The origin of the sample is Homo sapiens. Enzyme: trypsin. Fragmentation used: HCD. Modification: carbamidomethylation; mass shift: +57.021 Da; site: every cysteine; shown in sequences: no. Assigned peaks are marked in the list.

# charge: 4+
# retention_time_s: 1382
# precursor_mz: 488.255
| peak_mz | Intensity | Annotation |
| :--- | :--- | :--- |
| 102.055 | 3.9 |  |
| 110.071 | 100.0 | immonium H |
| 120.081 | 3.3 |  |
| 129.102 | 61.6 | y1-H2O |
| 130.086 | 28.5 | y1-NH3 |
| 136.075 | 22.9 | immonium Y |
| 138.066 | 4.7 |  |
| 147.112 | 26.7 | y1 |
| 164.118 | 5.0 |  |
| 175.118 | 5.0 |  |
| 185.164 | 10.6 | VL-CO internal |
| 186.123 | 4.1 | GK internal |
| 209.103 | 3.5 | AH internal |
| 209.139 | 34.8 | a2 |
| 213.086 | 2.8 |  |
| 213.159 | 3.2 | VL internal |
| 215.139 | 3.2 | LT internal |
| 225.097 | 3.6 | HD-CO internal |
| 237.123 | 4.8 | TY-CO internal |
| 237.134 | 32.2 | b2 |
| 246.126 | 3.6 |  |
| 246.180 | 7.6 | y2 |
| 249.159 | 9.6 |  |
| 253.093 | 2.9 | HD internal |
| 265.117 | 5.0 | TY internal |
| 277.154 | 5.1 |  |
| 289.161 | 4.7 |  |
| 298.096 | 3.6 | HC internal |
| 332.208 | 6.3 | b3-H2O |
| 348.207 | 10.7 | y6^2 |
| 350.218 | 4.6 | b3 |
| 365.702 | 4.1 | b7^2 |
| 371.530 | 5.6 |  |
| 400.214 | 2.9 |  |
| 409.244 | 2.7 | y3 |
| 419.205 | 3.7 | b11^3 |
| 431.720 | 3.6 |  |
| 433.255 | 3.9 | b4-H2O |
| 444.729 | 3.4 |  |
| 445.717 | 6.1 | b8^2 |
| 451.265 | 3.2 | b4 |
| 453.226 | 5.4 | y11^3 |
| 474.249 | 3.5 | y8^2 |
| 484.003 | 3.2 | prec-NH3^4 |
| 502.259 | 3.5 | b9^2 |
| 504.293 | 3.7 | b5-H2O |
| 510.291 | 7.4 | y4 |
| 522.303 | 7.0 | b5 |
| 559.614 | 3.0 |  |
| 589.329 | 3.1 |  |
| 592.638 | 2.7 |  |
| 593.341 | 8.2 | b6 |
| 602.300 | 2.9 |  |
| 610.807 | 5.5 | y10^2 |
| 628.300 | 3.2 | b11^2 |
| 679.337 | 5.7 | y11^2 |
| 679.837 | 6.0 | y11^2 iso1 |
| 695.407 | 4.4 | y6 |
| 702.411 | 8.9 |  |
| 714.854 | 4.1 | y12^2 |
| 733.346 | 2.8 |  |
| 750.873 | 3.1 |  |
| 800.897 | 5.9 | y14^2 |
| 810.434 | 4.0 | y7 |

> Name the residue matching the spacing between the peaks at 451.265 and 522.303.
Measured gap 71.038 versus residue mass 71.037: a match to alanine (A).

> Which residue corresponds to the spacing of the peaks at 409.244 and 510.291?
Gap of 101.047 observed, consistent with residue mass 101.048 for threonine (T).

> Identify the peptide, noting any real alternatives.
HVLTAAHCIHDGKTYVK [0.99]

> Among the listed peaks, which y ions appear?
y1, y2, y3, y4, y6, y7, y8, y10, y11, y12 and y14.

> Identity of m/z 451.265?
m/z 451.265: b4, the first 4 residues (HVLT), charge 1+.

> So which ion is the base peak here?
That peak, m/z 110.071, is immonium H: the immonium ion of histidine.